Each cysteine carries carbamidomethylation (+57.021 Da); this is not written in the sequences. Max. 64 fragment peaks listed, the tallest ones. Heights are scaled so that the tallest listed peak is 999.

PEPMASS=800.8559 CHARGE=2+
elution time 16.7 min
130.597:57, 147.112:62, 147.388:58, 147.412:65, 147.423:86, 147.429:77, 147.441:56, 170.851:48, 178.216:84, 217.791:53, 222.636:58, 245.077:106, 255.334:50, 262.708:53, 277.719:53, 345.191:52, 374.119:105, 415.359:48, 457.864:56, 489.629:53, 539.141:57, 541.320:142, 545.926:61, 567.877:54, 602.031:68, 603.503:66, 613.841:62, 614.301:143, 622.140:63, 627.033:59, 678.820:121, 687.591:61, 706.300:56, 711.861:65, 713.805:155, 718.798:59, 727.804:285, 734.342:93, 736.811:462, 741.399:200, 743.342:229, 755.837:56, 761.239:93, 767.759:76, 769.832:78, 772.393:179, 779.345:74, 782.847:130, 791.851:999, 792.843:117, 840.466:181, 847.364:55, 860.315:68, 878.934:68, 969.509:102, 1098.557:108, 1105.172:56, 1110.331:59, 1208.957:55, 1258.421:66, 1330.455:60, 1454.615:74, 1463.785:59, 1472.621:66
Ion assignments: 147.112 (y1 +K), 541.320 (y4 +RTH), 741.399 (y6 +AE), 840.466 (y7 +V), 969.509 (y8 +E), 1098.557 (y9 +E), 614.301 (y10++ +E), 678.820 (y11++ +E), 743.342 (y12++ +E), 245.077 (b2 +DE), 374.119 (b3 +E), 761.239 (b6 +EEE), 860.315 (b7 +V), 727.804 (b12++), 734.342 (y12-H2O++), 718.798 (b12-H2O++), 791.851 (p-H2O++)
Peptide: DEEEEEVAERTHK
Confidence: very strong
PTMs: none | Matched intensity: 46%

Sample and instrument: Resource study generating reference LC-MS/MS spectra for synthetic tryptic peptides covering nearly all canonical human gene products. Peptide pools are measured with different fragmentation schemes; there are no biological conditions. Sample details: run type: standard. Note that fragmentation was by HCD. Source: synthetic peptides.